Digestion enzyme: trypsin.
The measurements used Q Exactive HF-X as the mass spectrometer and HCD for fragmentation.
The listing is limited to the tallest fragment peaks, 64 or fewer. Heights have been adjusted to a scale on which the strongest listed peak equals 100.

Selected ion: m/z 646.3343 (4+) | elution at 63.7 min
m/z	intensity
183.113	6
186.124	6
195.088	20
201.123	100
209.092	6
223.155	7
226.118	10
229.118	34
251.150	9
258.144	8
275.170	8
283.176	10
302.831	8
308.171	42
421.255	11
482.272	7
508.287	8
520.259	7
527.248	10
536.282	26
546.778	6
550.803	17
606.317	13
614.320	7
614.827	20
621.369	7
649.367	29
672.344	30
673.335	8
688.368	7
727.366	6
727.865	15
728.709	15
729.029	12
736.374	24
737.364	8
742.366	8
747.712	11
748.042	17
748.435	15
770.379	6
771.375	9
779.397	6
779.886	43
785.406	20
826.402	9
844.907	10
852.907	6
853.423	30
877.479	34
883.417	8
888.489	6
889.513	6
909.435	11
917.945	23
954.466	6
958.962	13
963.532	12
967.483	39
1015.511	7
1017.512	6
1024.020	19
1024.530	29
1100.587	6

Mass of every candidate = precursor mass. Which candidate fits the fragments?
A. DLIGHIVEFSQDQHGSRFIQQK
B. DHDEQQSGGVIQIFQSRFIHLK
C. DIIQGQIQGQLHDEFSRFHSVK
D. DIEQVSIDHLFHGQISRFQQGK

Option A. Matching the b and y ions to the spectrum gives 24 for A, 0 for B, 3 for C and 4 for D.

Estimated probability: 0.99
Assigned peaks:
ion	m/z
internal-GH	195.088
a2	201.123
internal-HI-CO	223.155
b2	229.118
internal-HI	251.150
y2-NH3	258.144
y2	275.170
internal-IGH	308.171
internal-LIGH	421.255
y8^2+	482.272
a5	508.287
y13^3+	520.259
b5	536.282
y9^2+	550.803
y10-NH3^2+	606.317
y10^2+	614.827
a6	621.369
b6	649.367
y11^2+	672.344
b19^3+	727.366
y12-NH3^2+	727.865
y18^3+	728.709
y12^2+	736.374
y19^3+	747.712
y19^3+ isotope	748.042
b7	748.435
y13-NH3^2+	771.375
y13^2+	779.886
y20^3+	785.406
y14-NH3^2+	844.907
y14^2+	853.423
b8	877.479
y7-H2O	888.489
y15-NH3^2+	909.435
y15^2+	917.945
y16-NH3^2+	958.962
y8	963.532
y16^2+	967.483
y17-NH3^2+	1015.511
y17^2+	1024.020
b9	1024.530
y9	1100.587